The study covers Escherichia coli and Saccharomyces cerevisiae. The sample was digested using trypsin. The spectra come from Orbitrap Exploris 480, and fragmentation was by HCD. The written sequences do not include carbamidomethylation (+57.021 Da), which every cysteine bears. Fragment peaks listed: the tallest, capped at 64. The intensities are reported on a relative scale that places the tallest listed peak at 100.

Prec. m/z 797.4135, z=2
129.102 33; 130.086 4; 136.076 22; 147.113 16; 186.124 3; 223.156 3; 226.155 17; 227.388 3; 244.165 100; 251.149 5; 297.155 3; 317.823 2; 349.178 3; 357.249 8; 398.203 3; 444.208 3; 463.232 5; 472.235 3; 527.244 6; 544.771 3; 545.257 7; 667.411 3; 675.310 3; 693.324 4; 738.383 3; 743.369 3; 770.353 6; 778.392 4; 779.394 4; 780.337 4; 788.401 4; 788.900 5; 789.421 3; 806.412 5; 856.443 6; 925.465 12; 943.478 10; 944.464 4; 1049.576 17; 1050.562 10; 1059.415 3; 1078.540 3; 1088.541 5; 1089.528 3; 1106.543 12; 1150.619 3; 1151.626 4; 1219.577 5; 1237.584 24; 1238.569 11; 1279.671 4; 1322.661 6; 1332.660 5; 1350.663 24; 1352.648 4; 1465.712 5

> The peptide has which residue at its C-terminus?
K (lysine).

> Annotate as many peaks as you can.
y1 at 147.113; y2 at 244.165; y3 at 357.249; y6 at 738.383; y9 at 1049.576; y10 at 1150.619; y11 at 1279.671; y13 at 1465.712; b2 at 186.124; b4 at 444.208; b5 at 545.257; b7 at 743.369; b8 at 856.443; b9 at 943.478; b9^2+ at 472.235; b10 at 1106.543; b11 at 1237.584; b12 at 1350.663; y1-H2O at 129.102; y1-NH3 at 130.086; y2-H2O at 226.155; b3-H2O at 297.155; b5-H2O at 527.244; b9-H2O at 925.465; b9-H2O^2+ at 463.232; b10-H2O at 1088.541; b10-NH3 at 1089.528; b10-H2O^2+ at 544.771; b11-H2O at 1219.577; b12-H2O at 1332.660; a10 at 1078.540; a12 at 1322.661; precursor-H2O^2+ at 788.401; precursor-NH3^2+ at 788.900; internal PTLSYM at 693.324; immonium Y at 136.076; y10 13C at 1151.626

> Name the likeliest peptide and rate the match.
KGEETPTLSYMLPK [very strong, 99%]